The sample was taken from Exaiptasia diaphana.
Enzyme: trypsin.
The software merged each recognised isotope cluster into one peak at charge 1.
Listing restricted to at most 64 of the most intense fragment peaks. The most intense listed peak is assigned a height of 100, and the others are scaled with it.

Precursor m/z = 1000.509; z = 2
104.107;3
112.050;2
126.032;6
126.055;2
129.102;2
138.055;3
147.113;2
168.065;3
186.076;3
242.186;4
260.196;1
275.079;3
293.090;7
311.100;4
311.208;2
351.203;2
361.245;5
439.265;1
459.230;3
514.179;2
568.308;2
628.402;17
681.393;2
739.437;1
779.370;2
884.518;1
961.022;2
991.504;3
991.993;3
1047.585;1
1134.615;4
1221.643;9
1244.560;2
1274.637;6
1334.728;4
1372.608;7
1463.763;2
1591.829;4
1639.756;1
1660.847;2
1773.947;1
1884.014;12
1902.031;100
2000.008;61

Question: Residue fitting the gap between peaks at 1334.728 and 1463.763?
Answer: Observed difference: 129.035. Matching residue: glutamate (E). Residue mass: 129.043.

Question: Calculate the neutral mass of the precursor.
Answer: 1999.003 Da [(m/z − 1.00728) × 2].

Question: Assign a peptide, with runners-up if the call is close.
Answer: KLS[Phospho]QELSSYQQPGITIK [firm]

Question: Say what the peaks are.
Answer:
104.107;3 ?
112.050;2 ?
126.032;6 ?
126.055;2 ?
129.102;2 y1-H2O
138.055;3 ?
147.113;2 y1
168.065;3 ?
186.076;3 ?
242.186;4 b2
260.196;1 y2
275.079;3 ?
293.090;7 ?
311.100;4 ?
311.208;2 b3-H3PO4
351.203;2 ?
361.245;5 y3
439.265;1 b4-H3PO4
459.230;3 ?
514.179;2 ?
568.308;2 b5-H3PO4
628.402;17 y6
681.393;2 b6-H3PO4
739.437;1 y7-NH3
779.370;2 b6
884.518;1 y8
961.022;2 ?
991.504;3 precursor-H2O(2+)
991.993;3 precursor-NH3(2+)
1047.585;1 y9
1134.615;4 y10
1221.643;9 y11
1244.560;2 b10
1274.637;6 b11-H3PO4
1334.728;4 y12
1372.608;7 b11
1463.763;2 y13
1591.829;4 y14
1639.756;1 b14
1660.847;2 y15-H3PO4
1773.947;1 y16-H3PO4
1884.014;12 ?
1902.031;100 ?
2000.008;61 precursor

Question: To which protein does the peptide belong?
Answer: SAP domain-containing protein (A0A913Y7L9), residues 721 to 737 (other genes whose proteins hold it: 1).